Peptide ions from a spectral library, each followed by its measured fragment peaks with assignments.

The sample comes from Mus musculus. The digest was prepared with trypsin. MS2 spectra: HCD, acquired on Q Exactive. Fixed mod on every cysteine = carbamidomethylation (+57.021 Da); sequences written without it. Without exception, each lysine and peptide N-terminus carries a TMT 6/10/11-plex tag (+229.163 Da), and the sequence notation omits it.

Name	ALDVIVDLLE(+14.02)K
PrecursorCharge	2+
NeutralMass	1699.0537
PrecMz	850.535
mass RelativeIntensity assignment
114.245 147
114.410 161
115.095 185
117.096 179
120.081 262
122.082 280
141.529 194
146.488 153
175.119 728
175.157 159
185.101 194
186.097 641
186.154 265
187.107 263
188.104 184
188.111 748
188.160 712
189.107 223
199.121 235
202.107 202
212.238 304
226.253 257
227.101 185
230.171 7207 cleaved tag
273.212 1725 a1
301.208 4824 b1
328.187 859 int LDV
357.198 1454
368.351 196
376.276 3652 y1
385.192 232
386.297 328 a2
414.291 1499 b2
427.257 190 int DVIV
431.317 364
457.334 275
512.317 168
519.335 2588 y2
529.319 10000 b3
564.477 175
600.390 334 a4
605.314 176
605.666 182
628.387 4460 b4
632.417 1405 y3
741.470 2554 b5
745.503 2766 y4
840.539 781 b6
860.532 1182 y5
955.567 2930 b7
959.599 1323 y6
1068.649 845 b8
1072.679 692 y7
1171.755 601 y8
1172.759 842 y8 13C
1502.529 195
1542.942 233
Certainty: fairly high

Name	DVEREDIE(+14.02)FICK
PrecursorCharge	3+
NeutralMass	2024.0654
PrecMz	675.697
mass RelativeIntensity assignment
102.056 661 imm E
110.072 1861
112.087 465 imm R-NH3
115.087 613
116.017 654
116.071 1829
120.081 3153 imm F
133.043 928 imm C(cam)
136.076 1146
173.150 443
175.119 1902
188.160 806
230.171 8097 cleaved tag
233.165 506
248.181 996
257.150 488 int IE(+14.02)
263.139 536
269.125 441
273.213 915
288.203 691
345.198 3146 b1
365.209 1513 b4 2+
376.276 4095 y1
379.180 537
384.152 496
415.731 790
416.271 467 a2
429.731 944 b5 2+
438.739 477
444.267 1313 b2
451.251 2008
487.244 10000 b6 2+
505.228 675
522.256 719
536.307 6215 y2
542.273 511
543.783 657 b7 2+
573.310 2084 b3
592.353 806
601.319 809
615.314 2004 b8 2+
629.288 975
639.327 879
649.392 2793 y3
665.260 1058
687.389 913
688.851 1500 b9 2+
712.385 879 b4-NH3
726.892 628 y9 2+
796.461 2277 y4
816.356 655
818.360 604
840.946 1016 y11 2+
841.442 1256 y11 2+ 13C
913.447 610
927.472 512
934.479 1474
939.518 1075 y5
956.453 2325 b6-NH3
973.482 1021 b6
1052.604 1347 y6
1069.539 865 b7-NH3
1229.623 511 b8
1376.688 723 b9
Certainty: fairly high

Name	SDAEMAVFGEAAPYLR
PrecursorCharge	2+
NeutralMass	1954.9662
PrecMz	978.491
mass RelativeIntensity assignment
112.087 528 imm R-NH3
116.071 582
120.081 1614 imm F
136.076 1121 imm Y
156.113 650
158.092 1015 y1-NH3
173.150 629
175.119 4092 y1
176.160 728
186.153 794
188.160 828
205.097 497 int FG
230.170 7979 cleaved tag
233.128 2386 int PY-CO
261.123 2859 int PY
271.176 1179 y2-NH3
289.207 1193 a1
317.202 2272 b1
334.139 525 int FGE
335.212 642
343.254 739
345.197 539
360.244 1027
374.207 1014 int PYL
376.276 1547
400.276 826
414.218 707 b2-H2O
417.697 789
432.229 10000 b2
467.231 561
475.272 564 a3
503.266 2417 b3
513.361 512
523.344 1072
531.292 2356 y4-NH3
548.320 1932 y4
604.313 2113 a4
619.356 707 y5
622.413 538
632.308 6289 b4
690.393 2778 y6
735.353 617 a5
763.349 3462 b5
806.391 605 a6
834.386 4736 b6
876.456 1298 y8
905.462 500 a7
933.455 3450 b7
971.577 883
987.520 748
1023.525 1708 y9
1080.523 517 b8
1122.592 886 y10
1193.632 915 y11
1194.633 951 y11 13C
1266.590 601 b10
1267.591 602 b10 13C
1324.671 1040 y12
1337.627 504 b11
1524.751 898 y14
1525.753 1415 y14 13C
1798.851 644
1799.849 859
1801.854 927
Certainty: high